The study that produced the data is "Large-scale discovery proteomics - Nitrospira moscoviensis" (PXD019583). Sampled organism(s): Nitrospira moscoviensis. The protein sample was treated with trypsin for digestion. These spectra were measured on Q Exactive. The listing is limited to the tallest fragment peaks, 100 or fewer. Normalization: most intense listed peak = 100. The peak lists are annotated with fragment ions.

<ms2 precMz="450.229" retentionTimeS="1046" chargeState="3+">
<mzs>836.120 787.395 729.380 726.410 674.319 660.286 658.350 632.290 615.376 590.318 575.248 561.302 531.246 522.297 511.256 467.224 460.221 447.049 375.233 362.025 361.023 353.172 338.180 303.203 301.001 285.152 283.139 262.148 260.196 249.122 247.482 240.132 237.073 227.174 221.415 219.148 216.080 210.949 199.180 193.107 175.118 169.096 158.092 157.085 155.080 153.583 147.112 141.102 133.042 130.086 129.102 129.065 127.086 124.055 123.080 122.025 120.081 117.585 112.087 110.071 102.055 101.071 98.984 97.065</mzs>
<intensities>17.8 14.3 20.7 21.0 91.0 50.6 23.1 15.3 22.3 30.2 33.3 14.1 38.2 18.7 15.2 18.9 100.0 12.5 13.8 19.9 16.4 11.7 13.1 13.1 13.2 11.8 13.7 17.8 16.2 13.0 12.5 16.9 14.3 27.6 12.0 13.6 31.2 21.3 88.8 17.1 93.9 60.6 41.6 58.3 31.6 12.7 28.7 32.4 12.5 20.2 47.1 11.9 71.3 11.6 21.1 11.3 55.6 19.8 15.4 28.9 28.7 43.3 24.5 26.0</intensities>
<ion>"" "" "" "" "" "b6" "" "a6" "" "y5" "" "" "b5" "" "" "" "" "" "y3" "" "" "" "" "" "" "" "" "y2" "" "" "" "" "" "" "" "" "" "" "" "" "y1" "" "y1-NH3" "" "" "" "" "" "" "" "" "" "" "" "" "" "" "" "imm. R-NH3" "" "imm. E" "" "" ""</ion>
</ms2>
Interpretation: RTSDAEVTNISR
Estimated confidence: very strong
Formula: C53H93N19O22
Calculated monoisotopic mass: 1347.6743 Da
Share of listed intensity explained: 19%
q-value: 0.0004
Protein: DUF2442 domain-containing protein (NITMOv2_0828, A0A0K2G8H6)
Taxon: Nitrospira moscoviensis
Stretches of unproven order: R1-A5, T8-N9